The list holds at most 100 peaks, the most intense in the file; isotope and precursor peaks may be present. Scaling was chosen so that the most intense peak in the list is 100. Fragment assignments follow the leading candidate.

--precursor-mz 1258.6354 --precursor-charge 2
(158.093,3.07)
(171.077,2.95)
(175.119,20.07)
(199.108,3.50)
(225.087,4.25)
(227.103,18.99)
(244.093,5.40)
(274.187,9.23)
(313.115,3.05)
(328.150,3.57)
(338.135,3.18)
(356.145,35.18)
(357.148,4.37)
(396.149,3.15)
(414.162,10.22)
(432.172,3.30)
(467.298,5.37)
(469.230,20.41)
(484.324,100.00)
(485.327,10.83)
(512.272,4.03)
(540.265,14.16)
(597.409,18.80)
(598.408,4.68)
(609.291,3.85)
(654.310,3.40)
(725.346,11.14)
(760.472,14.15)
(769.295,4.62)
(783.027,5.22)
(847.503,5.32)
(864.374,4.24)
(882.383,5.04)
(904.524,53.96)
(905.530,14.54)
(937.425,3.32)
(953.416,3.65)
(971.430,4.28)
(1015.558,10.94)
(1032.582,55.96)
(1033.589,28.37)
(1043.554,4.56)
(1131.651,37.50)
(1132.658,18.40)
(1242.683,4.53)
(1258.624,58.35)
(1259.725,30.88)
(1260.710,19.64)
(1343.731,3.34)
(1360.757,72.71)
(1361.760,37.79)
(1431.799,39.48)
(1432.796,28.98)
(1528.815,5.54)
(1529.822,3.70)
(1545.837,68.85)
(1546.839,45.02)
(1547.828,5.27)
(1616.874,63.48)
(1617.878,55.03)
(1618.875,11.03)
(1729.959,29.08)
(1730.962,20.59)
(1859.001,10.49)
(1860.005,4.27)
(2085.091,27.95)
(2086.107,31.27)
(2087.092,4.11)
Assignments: y1-NH3 at 158.093; y1 at 175.119; int(TP) at 199.108; int(PE) at 227.103; b3 at 244.093; y2 at 274.187; b4-H2O at 313.115; int(TPE) at 328.150; int(PEE-H2O) at 338.135; int(PEE) at 356.145; int(PEE) isotope at 357.148; b5-H2O at 414.162; b5 at 432.172; y4-NH3 at 467.298; int(PEEL) at 469.230; y4 at 484.324; y4 isotope at 485.327; int(PEELA) at 540.265; y5 at 597.409; y5 isotope at 598.408; int(PEELAN) at 654.310; y6 at 760.472; b8-H2O at 769.295; y7 at 847.503; b9-H2O at 882.383; y8 at 904.524; y8 isotope at 905.530; b10-H2O at 953.416; b10 at 971.430; y9-NH3 at 1015.558; y9 at 1032.582; y9 isotope at 1033.589; y10 at 1131.651; y10 isotope at 1132.658; y11-NH3 at 1242.683; y12-NH3 at 1343.731; y12 at 1360.757; y12 isotope at 1361.760; y13 at 1431.799; y13 isotope at 1432.796; y14-NH3 at 1528.815; y14-NH3 isotope at 1529.822; y14 at 1545.837; y14 isotope at 1546.839; y15 at 1616.874; y15 isotope at 1617.878; y15 2nd isotope at 1618.875; y16 at 1729.959; y16 isotope at 1730.962; y17 at 1859.001; y17 isotope at 1860.005; y19 at 2085.091; y19 isotope at 2086.107
Sequence: AGDSTPEELANATQVQGSYLPIVR [firm]
Mods: none
Monoisotopic mass: 2515.2554 Da
Error: +0.3 ppm
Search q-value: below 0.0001
Taxon: Cajanus cajan

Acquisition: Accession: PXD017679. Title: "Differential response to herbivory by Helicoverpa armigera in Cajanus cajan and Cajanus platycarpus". Taxonomy: Cajanus cajan. Recorded for this sample: material: leaf. Protease for the digest: trypsin. The data come from Q Exactive HF.